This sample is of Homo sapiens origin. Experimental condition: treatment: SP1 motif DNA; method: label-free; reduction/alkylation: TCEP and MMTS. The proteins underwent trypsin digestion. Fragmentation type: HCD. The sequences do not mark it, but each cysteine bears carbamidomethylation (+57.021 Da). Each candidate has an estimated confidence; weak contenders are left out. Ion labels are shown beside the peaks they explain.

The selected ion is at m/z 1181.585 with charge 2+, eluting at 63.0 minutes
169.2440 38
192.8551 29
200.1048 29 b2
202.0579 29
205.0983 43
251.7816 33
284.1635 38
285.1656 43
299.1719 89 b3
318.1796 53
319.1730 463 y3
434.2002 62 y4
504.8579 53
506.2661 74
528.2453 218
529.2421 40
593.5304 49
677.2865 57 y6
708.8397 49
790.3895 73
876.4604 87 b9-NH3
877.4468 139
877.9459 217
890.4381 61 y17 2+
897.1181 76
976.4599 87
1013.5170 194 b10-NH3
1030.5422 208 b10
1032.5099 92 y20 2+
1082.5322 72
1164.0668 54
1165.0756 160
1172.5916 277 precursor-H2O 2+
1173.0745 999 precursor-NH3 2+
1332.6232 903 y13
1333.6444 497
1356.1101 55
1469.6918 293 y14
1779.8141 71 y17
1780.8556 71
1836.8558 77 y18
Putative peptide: QAVINGPNVHPGASMVINEDGSR
Match confidence: 0.90
Next best: none in contention
PTMs: none | Explained intensity: 63% | Protein's organism: Homo sapiens | Observed mass: 2361.155 Da | Residues whose order the peaks leave open: Q1-A2, I4-N5, P7-V9, P11-I17, N18-E19, G21-R23